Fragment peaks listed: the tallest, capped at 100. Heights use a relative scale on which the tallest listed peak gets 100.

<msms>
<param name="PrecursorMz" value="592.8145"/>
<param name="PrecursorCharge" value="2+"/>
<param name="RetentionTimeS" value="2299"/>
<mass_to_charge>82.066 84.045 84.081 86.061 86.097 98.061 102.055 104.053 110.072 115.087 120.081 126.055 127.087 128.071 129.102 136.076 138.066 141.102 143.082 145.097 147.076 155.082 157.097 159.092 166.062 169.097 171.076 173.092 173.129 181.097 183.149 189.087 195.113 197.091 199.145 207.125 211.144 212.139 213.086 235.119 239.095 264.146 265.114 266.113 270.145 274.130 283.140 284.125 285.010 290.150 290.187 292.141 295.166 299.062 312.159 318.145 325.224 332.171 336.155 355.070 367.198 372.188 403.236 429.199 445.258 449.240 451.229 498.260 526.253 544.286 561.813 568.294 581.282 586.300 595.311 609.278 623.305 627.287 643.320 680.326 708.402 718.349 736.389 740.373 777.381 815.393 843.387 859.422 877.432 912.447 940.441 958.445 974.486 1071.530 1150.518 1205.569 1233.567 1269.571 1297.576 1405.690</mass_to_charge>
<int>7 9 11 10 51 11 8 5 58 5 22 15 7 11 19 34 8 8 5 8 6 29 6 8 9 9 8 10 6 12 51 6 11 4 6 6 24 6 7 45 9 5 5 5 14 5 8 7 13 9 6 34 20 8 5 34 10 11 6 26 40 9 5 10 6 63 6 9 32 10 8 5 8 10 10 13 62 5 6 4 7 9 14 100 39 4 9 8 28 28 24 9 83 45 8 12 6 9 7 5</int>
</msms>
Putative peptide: LPPHPGHPGYI
Confidence: 0.99
Calculated mass: 1183.6138 Da
Error: +0.5 ppm
Share of listed intensity explained: 50%
Cleavages seen: 8 of 10
Assignments: immonium L/I (86.097) | immonium H (110.072) | immonium Y (136.076) | a2 (183.149) | b2 (211.144) | b3-18 (290.187) | HPG internal (292.141) | y2 (295.166) | PGY internal (318.145) | PPH internal (332.171) | HPGH internal (429.199) | b4 (445.258) | y4 (449.240) | PHPGH internal (526.253) | y5 (586.300) | PGHPGY internal (609.278) | PPHPGH internal (623.305) | y6 (643.320) | b7 (736.389) | y7 (740.373) | y8 (877.432) | y9 (974.486) | y10 (1071.530)

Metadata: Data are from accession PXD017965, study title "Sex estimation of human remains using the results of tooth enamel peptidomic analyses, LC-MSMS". Derived from Homo sapiens. Conditions of this sample: material: tooth enamel (archaeological remains). No protease step here; the peptides were measured undigested. Measurements were performed with Q Exactive as the instrument.